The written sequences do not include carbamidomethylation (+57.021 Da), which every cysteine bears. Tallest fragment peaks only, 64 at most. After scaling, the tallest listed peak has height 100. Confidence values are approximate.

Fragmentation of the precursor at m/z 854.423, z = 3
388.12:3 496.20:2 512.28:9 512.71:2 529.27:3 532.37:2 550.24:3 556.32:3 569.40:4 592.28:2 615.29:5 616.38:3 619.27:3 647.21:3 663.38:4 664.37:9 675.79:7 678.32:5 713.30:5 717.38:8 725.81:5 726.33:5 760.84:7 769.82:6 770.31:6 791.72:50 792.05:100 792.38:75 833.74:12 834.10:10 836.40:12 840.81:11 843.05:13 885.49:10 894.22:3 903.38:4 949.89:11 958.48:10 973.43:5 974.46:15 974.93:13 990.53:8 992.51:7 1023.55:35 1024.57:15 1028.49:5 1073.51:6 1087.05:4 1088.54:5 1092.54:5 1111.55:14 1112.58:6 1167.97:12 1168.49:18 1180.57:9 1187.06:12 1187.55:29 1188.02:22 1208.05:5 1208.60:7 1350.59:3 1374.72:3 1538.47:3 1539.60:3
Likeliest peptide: LAEDNDVQIIGCLQSLELNGMTK - 90%
Chemical formula: C107H181N29O39S2
Theoretical neutral mass: 2560.2513 Da
Cleavages seen: 7 of 22
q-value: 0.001
From protein: Peroxiredoxin (BAE27_10175, A0A1E7YLH9)
Location: 75-97
Residues whose order the peaks leave open: L1-I10, C12-Q14, S15-L16, N19-T22
Fragment annotation: y7 = 792.05, b11 = 1168.49, y9-H2O = 974.46, b10 = 1111.55, b17(2+) = 949.89, b8 or b16(2+) = 885.49, y21-NH3(2+) or y21-H2O(2+) = 1180.57, y9 = 992.51, b10+i = 1112.58, b22(2+) = 1208.05, y13(2+) = 725.81, y6 = 663.38, y5 = 550.24, y5-H2O = 532.37

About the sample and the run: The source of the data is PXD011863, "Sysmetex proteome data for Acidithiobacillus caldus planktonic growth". Origin (species): Acidithiobacillus caldus. Sample details: material: planktonic cells. Peptides were generated by digestion with trypsin. Instrument for these spectra: LTQ Orbitrap Elite. Fragment masses are of low resolution, good to about 0.5 m/z.